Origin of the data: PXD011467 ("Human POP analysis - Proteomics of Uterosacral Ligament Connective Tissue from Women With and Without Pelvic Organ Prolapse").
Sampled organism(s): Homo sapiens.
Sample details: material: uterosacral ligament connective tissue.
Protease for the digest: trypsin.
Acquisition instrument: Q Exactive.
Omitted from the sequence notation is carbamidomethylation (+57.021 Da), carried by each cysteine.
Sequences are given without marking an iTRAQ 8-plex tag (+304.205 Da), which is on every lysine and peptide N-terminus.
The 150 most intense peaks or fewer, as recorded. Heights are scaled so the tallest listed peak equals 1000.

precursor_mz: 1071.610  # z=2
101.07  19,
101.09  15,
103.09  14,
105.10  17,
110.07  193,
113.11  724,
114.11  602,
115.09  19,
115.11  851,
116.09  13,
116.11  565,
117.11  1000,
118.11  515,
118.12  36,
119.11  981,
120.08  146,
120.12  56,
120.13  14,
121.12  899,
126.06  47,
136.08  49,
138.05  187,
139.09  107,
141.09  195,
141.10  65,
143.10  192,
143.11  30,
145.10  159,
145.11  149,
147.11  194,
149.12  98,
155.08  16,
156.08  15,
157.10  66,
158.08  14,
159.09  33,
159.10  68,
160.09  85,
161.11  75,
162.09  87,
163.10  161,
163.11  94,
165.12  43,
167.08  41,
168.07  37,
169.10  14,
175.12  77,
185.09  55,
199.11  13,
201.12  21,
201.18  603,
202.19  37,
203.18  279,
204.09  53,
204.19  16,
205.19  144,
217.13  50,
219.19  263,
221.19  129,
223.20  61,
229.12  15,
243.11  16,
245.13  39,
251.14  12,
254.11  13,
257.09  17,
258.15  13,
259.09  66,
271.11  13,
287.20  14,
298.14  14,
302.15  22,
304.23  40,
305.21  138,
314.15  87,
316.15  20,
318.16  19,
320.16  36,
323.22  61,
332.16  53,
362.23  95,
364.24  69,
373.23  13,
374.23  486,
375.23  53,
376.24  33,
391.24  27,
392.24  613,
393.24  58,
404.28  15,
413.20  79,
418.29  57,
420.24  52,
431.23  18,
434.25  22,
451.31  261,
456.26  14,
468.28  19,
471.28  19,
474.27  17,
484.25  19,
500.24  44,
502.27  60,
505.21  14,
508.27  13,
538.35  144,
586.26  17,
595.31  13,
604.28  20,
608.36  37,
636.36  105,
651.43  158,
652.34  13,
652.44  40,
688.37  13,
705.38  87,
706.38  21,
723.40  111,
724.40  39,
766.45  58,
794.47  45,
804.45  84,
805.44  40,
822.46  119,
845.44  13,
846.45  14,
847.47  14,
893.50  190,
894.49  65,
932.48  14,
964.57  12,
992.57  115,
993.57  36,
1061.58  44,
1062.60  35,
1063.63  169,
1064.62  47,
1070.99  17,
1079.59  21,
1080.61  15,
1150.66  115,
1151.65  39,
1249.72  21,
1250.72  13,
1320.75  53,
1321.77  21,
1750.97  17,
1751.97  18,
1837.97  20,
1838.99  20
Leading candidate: SPFSVAVSPSLDLSK
Reliability: 99%
Alternatives: none in contention
Chemical formula: C83[13C]14H160N22[15N]2O29
Backbone bonds with an ion: 11 of 14
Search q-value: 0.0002
Neutral mass: 2141.205 Da
Order taken from the database: P2-F3, P9-L11
Labelled peaks:
451.31,y1
538.35,y2
651.43,y3
766.45,y4
1063.63,y7
1150.66,y8
1249.72,y9
1320.75,y10
1750.97,y14
392.24,b1
636.36,b3
723.40,b4
822.46,b5
893.50,b6
992.57,b7
1079.59,b8
471.28,b2-H2O
705.38,b4-H2O
804.45,b5-H2O
1061.58,b8-H2O
364.24,a1
608.36,a3
794.47,a5
964.57,a7
298.14,int SLD-H2O
314.15,int PFS-H2O
316.15,int SLD
332.16,int PFS
502.27,int PFSVA
305.21,intact tag
113.11,reporter ion
114.11,reporter ion
115.11,reporter ion
116.11,reporter ion
117.11,reporter ion
118.11,reporter ion
118.12,reporter ion
119.11,reporter ion
120.12,reporter ion
121.12,reporter ion
393.24,b1 isotope
652.44,y3 isotope
706.38,b4-H2O isotope
724.40,b4 isotope
894.49,b6 isotope
993.57,b7 isotope
1062.60,b8-H2O isotope
1250.72,y9 isotope
1751.97,y14 isotope